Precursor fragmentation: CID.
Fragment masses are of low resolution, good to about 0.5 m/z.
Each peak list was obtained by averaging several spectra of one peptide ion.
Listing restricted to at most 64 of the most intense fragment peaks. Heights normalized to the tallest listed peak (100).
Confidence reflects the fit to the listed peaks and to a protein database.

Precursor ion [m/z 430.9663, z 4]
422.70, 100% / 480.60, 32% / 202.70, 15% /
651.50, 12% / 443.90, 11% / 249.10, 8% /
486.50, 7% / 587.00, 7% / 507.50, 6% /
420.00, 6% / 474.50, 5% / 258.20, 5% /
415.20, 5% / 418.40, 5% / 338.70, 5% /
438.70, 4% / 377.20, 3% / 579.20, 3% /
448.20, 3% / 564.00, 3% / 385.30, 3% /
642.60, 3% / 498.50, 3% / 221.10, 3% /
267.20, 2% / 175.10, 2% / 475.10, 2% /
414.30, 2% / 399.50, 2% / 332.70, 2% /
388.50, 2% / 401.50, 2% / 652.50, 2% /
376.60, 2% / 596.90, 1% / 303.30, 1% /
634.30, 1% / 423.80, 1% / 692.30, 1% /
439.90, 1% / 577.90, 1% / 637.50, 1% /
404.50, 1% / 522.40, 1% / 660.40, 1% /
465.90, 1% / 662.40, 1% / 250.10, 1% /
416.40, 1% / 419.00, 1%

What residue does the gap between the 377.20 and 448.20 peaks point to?
The residue matching the gap of 71.00 is alanine (A), residue mass 71.04.

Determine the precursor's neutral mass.
1719.836 Da, obtained as 4 × (m/z − 1.00728).

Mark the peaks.
175.10,y1 +R
202.70,y3^2 +TK
438.70,y7^2
507.50,y8^2 +H
564.00,y9^2 +L
249.10,b2 +E(pyro)H
377.20,b3 +Q
448.20,b4 +A
422.70,b7^2 +M(ox)LH
221.10,a2

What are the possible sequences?
E(pyro)HQAM(ox)LHTLEETKR
Est. probability: 0.98
Alternatives: none

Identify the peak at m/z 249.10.
m/z 249.10 is due to b2, that is, the first 2 residues (EH), charge 1+.

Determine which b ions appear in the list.
b2, b3, b4 and b7.